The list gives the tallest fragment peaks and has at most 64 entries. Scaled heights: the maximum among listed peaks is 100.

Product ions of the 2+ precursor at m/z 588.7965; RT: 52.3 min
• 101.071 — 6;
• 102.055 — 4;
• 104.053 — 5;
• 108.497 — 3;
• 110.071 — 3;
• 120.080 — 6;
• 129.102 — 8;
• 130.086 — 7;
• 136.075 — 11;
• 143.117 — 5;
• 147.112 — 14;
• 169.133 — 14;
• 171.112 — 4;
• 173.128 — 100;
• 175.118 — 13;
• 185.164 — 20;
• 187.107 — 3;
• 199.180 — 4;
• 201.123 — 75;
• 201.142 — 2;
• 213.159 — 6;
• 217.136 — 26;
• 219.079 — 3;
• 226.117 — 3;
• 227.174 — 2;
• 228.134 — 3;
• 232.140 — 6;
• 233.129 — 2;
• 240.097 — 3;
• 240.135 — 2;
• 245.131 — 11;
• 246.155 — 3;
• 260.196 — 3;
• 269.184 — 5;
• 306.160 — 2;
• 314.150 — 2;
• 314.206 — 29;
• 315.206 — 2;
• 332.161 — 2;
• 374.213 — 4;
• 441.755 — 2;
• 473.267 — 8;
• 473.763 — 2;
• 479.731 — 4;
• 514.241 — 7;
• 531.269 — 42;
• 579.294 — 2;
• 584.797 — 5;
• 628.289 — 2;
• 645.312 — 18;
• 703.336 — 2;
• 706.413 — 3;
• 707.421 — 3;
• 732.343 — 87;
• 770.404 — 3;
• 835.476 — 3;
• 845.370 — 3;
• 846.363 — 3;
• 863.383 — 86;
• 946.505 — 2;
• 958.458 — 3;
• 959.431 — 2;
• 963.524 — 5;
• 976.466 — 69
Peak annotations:
175.118: y1
306.160: y2
531.269: y4
645.312: y5
732.343: y6
863.383: y7
976.466: y8
201.123: b2
314.206: b3
514.241: y4-NH3
628.289: y5-NH3
845.370: y7-H2O
846.363: y7-NH3
958.458: y8-H2O
959.431: y8-NH3
479.731: y8-H2O²⁺
173.128: a2
199.180: II-CO internal
217.136: IM-CO internal
219.079: MS internal
226.117: PQ internal
227.174: II internal
245.131: IM internal
314.150: IMS-H2O internal
332.161: IMS internal
101.071: imm Q
104.053: imm M
Best match: SIIMSNPQMR [near certain]
PTMs: none
Elemental formula: C48H85N15O15S2
Calculated monoisotopic mass: 1175.5791 Da
Mass error: -0.6 ppm
Intensity explained: 77%
Cleavages seen: 7 of 9
Neutral mass: 1175.578 Da

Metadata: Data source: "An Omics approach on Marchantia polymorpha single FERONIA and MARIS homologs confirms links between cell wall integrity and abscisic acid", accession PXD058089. Source species: Marchantia polymorpha. The sample: run type: fraction series; material: thallus with rhizoids; pooled conditions: Tak-1, Tak-2, Mpfer-1, Mpmri-1; extract: strong cation exchange fractionation; fraction: SCX fraction 6. Protease: trypsin. These are HCD spectra acquired on Q Exactive Plus.